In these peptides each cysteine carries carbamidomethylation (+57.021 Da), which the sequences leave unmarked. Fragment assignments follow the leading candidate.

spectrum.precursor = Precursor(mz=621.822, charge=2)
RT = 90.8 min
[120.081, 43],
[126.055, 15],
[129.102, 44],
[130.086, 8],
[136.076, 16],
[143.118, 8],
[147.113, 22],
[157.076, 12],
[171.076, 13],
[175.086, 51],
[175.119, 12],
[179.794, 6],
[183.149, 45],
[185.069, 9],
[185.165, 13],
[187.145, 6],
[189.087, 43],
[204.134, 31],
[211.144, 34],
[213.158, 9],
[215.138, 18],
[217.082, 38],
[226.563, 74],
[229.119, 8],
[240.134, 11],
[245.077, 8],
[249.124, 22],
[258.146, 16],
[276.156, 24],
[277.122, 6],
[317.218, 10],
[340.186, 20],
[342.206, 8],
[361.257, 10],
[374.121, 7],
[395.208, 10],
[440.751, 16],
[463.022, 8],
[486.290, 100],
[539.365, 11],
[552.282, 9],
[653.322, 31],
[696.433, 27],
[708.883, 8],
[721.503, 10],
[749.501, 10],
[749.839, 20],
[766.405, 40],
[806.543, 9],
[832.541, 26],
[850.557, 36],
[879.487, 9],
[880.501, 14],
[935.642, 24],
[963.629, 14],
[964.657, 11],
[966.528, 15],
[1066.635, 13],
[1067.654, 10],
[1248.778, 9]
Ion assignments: 175.119 [y1], 552.282 [y4], 653.322 [y5], 766.405 [y6], 879.487 [y7], 966.528 [y8], 277.122 [b2], 249.124 [a2], 120.081 [immonium F]
ID: EFSLLTFTER
Estimated probability: 90%
PTMs: none
Formula: C57H87N13O18
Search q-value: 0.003
Protein match: O-antigen ligase family protein (CBS1_09395, A0AAE6CEF7)
Organism: Fervidobacterium changbaicum
Cleavage: one end was not made by the enzyme
Stretches of unproven order: E1-F2, F7-E9

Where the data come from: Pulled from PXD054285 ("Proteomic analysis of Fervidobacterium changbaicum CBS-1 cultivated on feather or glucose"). Material from Fervidobacterium changbaicum was analysed. Sample details: strain: CBS-1; genome: CP026721. The protein sample was treated with trypsin for digestion. The spectra were recorded on Orbitrap Exploris 480.